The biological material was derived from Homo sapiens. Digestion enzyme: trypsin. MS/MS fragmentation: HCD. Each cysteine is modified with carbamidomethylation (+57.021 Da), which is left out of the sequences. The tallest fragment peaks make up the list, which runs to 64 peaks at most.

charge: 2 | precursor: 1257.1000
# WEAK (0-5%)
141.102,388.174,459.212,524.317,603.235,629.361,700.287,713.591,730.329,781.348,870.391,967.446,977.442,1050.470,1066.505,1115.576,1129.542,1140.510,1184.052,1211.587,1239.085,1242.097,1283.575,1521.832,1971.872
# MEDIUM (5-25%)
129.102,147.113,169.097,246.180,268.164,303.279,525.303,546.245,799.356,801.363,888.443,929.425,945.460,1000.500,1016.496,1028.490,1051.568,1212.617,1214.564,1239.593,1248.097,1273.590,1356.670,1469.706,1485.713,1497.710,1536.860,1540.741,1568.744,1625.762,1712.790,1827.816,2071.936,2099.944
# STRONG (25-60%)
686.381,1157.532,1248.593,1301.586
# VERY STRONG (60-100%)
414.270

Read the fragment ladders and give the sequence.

Precursor at m/z 1257.1000 and 2+, hence neutral mass 2512.185 Da.

In the y series, reading runs from the C-terminus and begins at water plus a proton (19.018):
y1 147.113: +128.095 = K
y2 246.180: +99.067 = V
y4 414.270: +168.090 = a gap that could be A + P
y6 629.361: +215.091 = a gap that could be N + T, or Q + S
y7 686.381: +57.020 = G
y9 888.443: +202.062 = a gap that could be A + M, or D + S
y10 945.460: +57.017 = G
y11 1016.496: +71.036 = A
y12 1115.576: +99.080 = V
y13 1212.617: +97.041 = P
y15 1356.670: +144.053 = a gap that could be G + S
y16 1485.713: +129.043 = E
From the last y ion to the intact peptide (MH+): 1027.48 = a gap, left open

The b ions, taken from the N-terminus, build up from a proton (1.007):
b ion 388.174: +387.167 = a gap, left open
b ion 459.212: +71.038 = A
b ion 546.245: +87.033 = S
b ion 730.329: +184.084 = a gap that could be P + S
b ion 801.363: +71.034 = A
b ion 929.425: +128.062 = Q
b ion 1028.490: +99.065 = V
b ion 1157.532: +129.042 = E
b ion 1214.564: +57.032 = G
b ion 1301.586: +87.022 = S
b ion 1497.710: +196.124 = a gap that could be P + V
b ion 1568.744: +71.034 = A
b ion 1625.762: +57.018 = G
b ion 1712.790: +87.028 = S
b ion 1827.816: +115.026 = D
b ion 1971.872: +144.056 = a gap that could be G + S
b ion 2099.944: +128.072 = Q

From b 1971.872, y 629.361 and the neutral mass: 87.03 = S

So far the sequence reads <387.167>AS<184.084>AQVEGSPVAGSDGSQ<168.090>VK, with masses in place of the unread parts.

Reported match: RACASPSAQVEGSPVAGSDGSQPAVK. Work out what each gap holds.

The gap of 387.167 is RAC[+57.0215], calculated 387.169.
The gap of 184.084 is PS, calculated 184.085.
The gap of 168.090 is PA, calculated 168.090.
Calculated mass 2512.198 Da; observed 2512.185 Da.

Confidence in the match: 99%
Peaks accounted for: 414.27 y4, 686.38 y7, 1248.59 precursor-NH3++, 1301.59 b13, 1157.53 b11, 1827.82 b19, 1028.49 b10, 1568.74 b16, 1497.71 b15, 1248.10 precursor-H2O++, 945.46 y10, 2099.94 b22, 546.25 b5, 1212.62 y13, 1016.50 y11, 929.43 b9, 169.10 int. PA, 268.16 int. PVA, 1356.67 y15, 246.18 y2, 2071.94 a22, 1273.59 a13, 1000.50 a10, 1214.56 b12, 1485.71 y16, 801.36 b8, 1469.71 a15, 525.30 y5-NH3, 1625.76 b17, 129.10 y1-H2O, 147.11 y1, 888.44 y9, 1712.79 b18, 1540.74 a16, 1971.87 b21, 1283.58 b13-H2O, 730.33 b7, 459.21 b4, 1115.58 y12, 1050.47 b22++, 1129.54 a11, 1184.05 b25++, 141.10 int. PA-CO, 977.44 b21-H2O++, 629.36 y6, 388.17 b3, 1140.51 b11-NH3